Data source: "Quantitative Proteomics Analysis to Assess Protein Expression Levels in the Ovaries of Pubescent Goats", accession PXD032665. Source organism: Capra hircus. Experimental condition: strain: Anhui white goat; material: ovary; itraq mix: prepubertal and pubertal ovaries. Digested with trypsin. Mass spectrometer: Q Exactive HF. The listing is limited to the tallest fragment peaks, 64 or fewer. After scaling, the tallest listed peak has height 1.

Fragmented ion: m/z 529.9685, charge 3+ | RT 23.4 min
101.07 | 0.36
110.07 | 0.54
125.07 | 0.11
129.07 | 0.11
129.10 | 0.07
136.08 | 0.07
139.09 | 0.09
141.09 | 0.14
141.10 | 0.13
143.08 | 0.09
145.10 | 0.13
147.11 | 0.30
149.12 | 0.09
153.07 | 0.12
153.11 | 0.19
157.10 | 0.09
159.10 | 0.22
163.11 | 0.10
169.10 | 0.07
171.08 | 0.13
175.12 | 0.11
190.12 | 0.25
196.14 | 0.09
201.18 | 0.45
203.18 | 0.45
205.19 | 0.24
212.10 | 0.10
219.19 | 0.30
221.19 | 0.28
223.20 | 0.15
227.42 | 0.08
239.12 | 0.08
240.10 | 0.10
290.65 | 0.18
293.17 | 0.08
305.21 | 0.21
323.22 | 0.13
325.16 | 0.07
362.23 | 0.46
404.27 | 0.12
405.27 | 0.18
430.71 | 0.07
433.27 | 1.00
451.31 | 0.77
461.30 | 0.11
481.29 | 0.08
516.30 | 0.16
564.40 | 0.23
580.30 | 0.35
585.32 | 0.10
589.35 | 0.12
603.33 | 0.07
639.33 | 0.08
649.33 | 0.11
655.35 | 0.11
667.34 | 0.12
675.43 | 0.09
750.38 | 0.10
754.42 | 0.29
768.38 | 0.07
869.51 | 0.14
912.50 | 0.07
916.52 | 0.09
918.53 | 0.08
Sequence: [iTRAQ8plex]-GAM[Oxidation]STQQIK[iTRAQ8plex]
ID confidence: near certain, 99%
Modified residues: an iTRAQ 8-plex tag on the N-terminus, oxidation on M3 and an iTRAQ 8-plex tag on K9 | Precursor mass error: -4.7 ppm | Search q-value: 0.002 | Precursor neutral mass: 1586.884 Da
Labelled peaks:
* 101.07 = immonium Q
* 305.21 = intact tag
* 362.23 = b1
* 405.27 = a2
* 433.27 = b2
* 451.31 = y1
* 516.30 = b3-CH4SO
* 564.40 = y2
* 580.30 = b3
* 649.33 = b4-H2O
* 667.34 = b4
* 675.43 = y3-NH3
* 750.38 = b5-H2O
* 768.38 = b5